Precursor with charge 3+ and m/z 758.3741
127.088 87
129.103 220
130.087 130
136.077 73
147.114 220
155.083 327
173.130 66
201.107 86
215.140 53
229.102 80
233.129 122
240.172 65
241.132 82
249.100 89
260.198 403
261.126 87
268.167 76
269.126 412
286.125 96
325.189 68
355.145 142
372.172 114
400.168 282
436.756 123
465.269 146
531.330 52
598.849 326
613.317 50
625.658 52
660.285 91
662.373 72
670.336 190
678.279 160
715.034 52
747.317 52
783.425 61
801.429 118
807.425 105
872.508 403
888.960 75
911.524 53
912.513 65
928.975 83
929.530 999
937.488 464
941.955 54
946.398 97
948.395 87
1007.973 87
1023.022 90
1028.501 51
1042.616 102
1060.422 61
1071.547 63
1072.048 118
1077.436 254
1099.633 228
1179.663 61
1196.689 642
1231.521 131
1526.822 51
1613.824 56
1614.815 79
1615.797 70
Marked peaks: y1 = 147.114 | y2 = 260.198 | y4 = 531.330 | y5 = 662.373 | y7 = 872.508 | y7++ = 436.756 | y8 = 929.530 | y8++ = 465.269 | y9 = 1042.616 | y10 = 1099.633 | y11 = 1196.689 | y11++ = 598.849 | y14 = 1526.822 | y15++ = 807.425 | y16++ = 888.960 | y17++ = 937.488 | y19++ = 1023.022 | y20++ = 1071.547 | b2 = 229.102 | b3 = 286.125 | b4 = 400.168 | b6 = 660.285 | b7 = 747.317 | b9 = 948.395 | b10 = 1077.436 | b12 = 1231.521 | y1-H2O = 129.103 | y1-NH3 = 130.087 | y8-H2O = 911.524 | y8-NH3 = 912.513 | y11-NH3 = 1179.663 | y17-NH3++ = 928.975 | b10-NH3 = 1060.422 | a2 = 201.107 | a4 = 372.172 | int PG-CO = 127.088 | int PG = 155.083 | int PY-CO = 233.129 | int PY = 261.126 | int PGI = 268.167 | int PGN = 269.126 | int PGIG = 325.189 | int PLMRD = 613.317 | int PYSSNE = 678.279 | Imm-Y = 136.077 | y20++ isotope = 1072.048
Putative peptide: MPGNPYSSNEPGIGPLMRDIK (0.99)
Monoisotopic mass: 2272.0980 Da | Share of listed intensity explained: 85% | Bonds covered: 17 of 20 | Measured neutral mass: 2272.100 Da | Order not fixed by the main ion series: S8-N9, P15-L16, R18-D19

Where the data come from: Protein cleavage by trypsin. MS2 spectra: HCD, acquired on Orbitrap Exploris 480.